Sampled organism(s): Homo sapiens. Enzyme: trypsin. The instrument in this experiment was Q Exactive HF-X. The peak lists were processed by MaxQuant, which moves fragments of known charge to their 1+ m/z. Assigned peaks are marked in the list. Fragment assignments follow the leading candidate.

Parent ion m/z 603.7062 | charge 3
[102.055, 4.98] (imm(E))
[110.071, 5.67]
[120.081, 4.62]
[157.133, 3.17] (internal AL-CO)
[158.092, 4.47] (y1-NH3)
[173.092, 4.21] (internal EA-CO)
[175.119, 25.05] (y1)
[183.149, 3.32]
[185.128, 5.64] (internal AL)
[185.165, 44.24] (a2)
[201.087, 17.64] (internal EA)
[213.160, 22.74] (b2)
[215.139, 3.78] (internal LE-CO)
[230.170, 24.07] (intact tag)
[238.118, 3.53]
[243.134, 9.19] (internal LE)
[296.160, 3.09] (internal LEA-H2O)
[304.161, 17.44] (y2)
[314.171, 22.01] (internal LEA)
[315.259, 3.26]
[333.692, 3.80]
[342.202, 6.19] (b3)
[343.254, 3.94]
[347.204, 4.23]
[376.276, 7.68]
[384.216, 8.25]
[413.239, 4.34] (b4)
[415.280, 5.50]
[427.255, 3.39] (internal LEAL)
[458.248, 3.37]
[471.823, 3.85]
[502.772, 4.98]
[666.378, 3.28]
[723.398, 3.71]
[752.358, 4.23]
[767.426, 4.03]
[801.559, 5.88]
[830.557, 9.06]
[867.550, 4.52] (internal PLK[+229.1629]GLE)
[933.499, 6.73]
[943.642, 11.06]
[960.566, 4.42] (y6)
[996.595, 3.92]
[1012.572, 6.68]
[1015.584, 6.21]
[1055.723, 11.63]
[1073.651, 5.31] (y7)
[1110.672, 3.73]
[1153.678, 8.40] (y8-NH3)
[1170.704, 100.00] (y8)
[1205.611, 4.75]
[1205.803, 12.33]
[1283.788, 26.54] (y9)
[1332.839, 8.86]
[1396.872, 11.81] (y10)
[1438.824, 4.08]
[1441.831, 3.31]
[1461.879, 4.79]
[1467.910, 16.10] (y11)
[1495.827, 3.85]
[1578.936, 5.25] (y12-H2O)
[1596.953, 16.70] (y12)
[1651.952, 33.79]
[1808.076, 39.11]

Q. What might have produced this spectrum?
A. VLEALLPLK[+229.1629]GLEER [very strong]